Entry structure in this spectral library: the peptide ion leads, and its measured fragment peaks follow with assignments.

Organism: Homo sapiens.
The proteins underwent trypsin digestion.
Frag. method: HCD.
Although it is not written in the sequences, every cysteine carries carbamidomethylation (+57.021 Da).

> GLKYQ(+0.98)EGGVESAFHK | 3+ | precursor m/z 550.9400
110.072 478 immonium H
119.050 38
120.081 178 immonium F
129.094 46
129.103 999 y1-H2O+
130.087 140 y1-NH3+
136.077 537 immonium Y
143.119 301 a2+
145.097 105
147.114 195 y1+
155.082 71
156.077 150
159.091 28
171.114 45 b2+
173.094 129
175.120 38
178.135 56
181.098 29
186.088 32
199.072 46
201.088 46
201.125 167 internal VE-CO
202.085 119
214.957 28
221.086 68
223.156 304
225.045 31
229.101 34
229.120 69 internal VE
239.096 142
240.135 35
241.083 44
247.145 37
248.152 50
251.151 278
265.120 137 internal YQ(+0.98)-CO
266.163 429 y2-H2O+
284.173 407 y2+
285.137 277 internal FH
292.167 33 internal KY
293.115 56 internal YQ(+0.98)
294.184 66
295.108 33
297.159 47
299.064 37
301.190 50
315.167 42
343.164 41 internal EGGV
350.676 182 y6-H2O++
355.127 50
356.176 31 internal AFH
389.191 38 b7++
396.199 34
403.206 30
414.276 49
415.212 115
422.156 32 internal YQ(+0.98)E
426.201 33
431.243 216 y3+
438.733 32
443.207 140 internal SAFH
444.264 38 b4-H2O+
448.127 30
454.194 45
462.273 35 b4+
502.281 150 y4+
522.274 189
523.372 49
526.240 106
544.253 42
554.237 136
572.246 193
589.316 588 y5+
616.343 61
624.353 34
646.287 40
653.323 38
664.292 198
682.334 49
687.373 119
700.346 348 y6-H2O+
705.357 39
718.354 607 y6+
735.371 39
740.859 47 y13++
754.488 56
816.393 150 b8-H2O+
817.417 52 y7+
834.405 366 b8+
837.539 43
848.408 61
849.404 123
855.419 40
856.419 52
874.443 50 y8+
926.443 105
927.431 42
931.466 58 y9+
933.484 101 b9+
1060.512 46 y10+
Confidence in the match: fairly confident, 90%

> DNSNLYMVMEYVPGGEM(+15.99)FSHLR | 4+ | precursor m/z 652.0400
101.071 101
102.056 112 immonium E
104.053 230 immonium M
110.071 97 immonium H
116.071 32
119.049 34
120.081 479 immonium F
127.086 37 internal PG-CO
128.108 27
129.066 26
129.102 168
130.066 29
130.086 98
136.076 999 immonium Y
141.066 33
143.118 32
147.113 150
155.082 115 internal PG
155.118 29
157.134 161
159.076 61
159.091 96
169.134 25 internal VP-CO
173.128 27
175.120 279 y1+
178.053 28
183.113 37
183.149 34
185.129 215
185.165 32
197.128 30 internal VP
199.181 62
201.123 99
202.082 75 a2+
203.121 56 internal MV-CO
210.025 35
211.144 63
212.104 63 internal PGG
213.160 35
215.139 27
226.157 26
228.135 63 internal NL
229.118 34
230.077 81 b2+
231.116 32 internal MV
233.096 56 internal ME-CO
234.145 27
235.145 111
244.092 29 internal GGE
254.112 29
256.165 31
261.091 222 internal ME
265.119 115 internal EY-CO
288.118 35
288.201 86 y2+
293.112 100 internal EY
294.181 26
295.110 30 internal YM
318.005 93
341.145 122 internal PGGE
355.068 38
359.028 141
382.848 65 y10+++
424.145 112
425.262 76 y3+
429.087 33
454.228 27
455.227 32
472.252 260
493.247 72 y9-CH4SO++
512.294 146 y4+
525.248 103 y9++
541.775 250 y10-CH4SO++
544.233 112 b5+
573.772 589 y10++
603.297 37
613.248 28
623.811 29
629.370 30
640.441 55
659.362 100 y5+
672.259 28
673.245 33
690.273 66 b6-NH3+
691.365 26
709.363 71
714.321 90
732.337 37
742.399 103 y6-CH4SO+
804.308 25
806.391 60 y6+
821.319 35 b7-NH3+
833.373 38
928.466 62 y8-CH4SO+
932.446 29
937.416 26 b8+
985.483 156 y9-CH4SO+
1049.478 115 y9+
1082.540 318 y10-CH4SO+
1146.540 204 y10+
Confidence in the match: fairly confident, 90%